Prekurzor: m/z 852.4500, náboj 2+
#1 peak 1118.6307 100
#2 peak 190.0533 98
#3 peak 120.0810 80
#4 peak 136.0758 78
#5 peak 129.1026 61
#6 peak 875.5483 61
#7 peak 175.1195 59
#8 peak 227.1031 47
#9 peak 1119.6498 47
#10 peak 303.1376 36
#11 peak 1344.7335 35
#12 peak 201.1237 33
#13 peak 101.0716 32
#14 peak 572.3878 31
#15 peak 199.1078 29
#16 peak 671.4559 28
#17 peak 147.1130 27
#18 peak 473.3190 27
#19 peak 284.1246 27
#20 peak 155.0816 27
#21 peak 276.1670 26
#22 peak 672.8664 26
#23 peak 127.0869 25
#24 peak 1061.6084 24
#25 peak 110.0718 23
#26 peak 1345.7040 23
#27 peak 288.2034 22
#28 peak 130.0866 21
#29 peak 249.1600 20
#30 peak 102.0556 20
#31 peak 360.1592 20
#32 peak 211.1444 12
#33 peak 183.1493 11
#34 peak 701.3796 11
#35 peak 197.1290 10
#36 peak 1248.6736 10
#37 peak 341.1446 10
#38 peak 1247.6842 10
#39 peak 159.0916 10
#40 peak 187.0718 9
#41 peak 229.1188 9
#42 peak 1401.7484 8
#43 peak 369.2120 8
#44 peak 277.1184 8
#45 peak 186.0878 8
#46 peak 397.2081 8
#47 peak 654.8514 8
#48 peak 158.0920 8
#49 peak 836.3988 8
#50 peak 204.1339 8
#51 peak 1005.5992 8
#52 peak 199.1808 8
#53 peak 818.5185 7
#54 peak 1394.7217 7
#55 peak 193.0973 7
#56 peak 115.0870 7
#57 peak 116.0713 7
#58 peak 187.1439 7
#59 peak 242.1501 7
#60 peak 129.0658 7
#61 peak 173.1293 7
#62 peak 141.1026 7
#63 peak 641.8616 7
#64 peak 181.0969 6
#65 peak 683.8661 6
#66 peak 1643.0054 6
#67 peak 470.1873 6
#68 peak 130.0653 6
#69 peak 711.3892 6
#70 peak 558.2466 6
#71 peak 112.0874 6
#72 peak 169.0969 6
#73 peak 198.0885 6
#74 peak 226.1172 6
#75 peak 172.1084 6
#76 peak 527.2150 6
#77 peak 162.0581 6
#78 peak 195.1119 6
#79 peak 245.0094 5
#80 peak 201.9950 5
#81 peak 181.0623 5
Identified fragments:
- 473.3190: y4
- 572.3878: y5
- 671.4559: y6
- 818.5185: y7
- 875.5483: y8
- 1061.6084: y10
- 1118.6307: y11
- 1247.6842: y12
- 1344.7335: y13
- 672.8664: y13 2+
- 1401.7484: y14
- 701.3796: y14 2+
- 190.0533: b1
- 303.1376: b2
- 360.1592: b3
- 162.0581: a1
- 284.1246: int(GPE)
- 341.1446: int(GPEG)
- 397.2081: int(LGPE)
- 470.1873: int(PEGGE)
- 102.0556: E immonium
- 112.0874: R-NH3 immonium
- 120.0810: F immonium
Rank 1: [+42.0106]-M[+15.9949]LGPEGGEGFVVKLRG (90%)
PTMs: acetylation on the N-terminus and oxidation on M1
Monoisotopic mass: 1702.8712 Da
Matched intensity: 43%
Backbone bonds with an ion: 11 of 15
From protein: Heterogeneous nuclear ribonucleoprotein F (HNRNPF, P52597)
Precursor neutral mass: 1702.885 Da
Residues the ladder does not order: G7-E8, K13-G16

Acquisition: Sample organism: Homo sapiens. Sample conditions: strain: primary human umbilical vein endothelial cells (HUVEC); material: cells; extract: nuclear protein fraction; treatment: untreated control; method: Q Exactive, data-dependent label-free. Ions fragmented via HCD.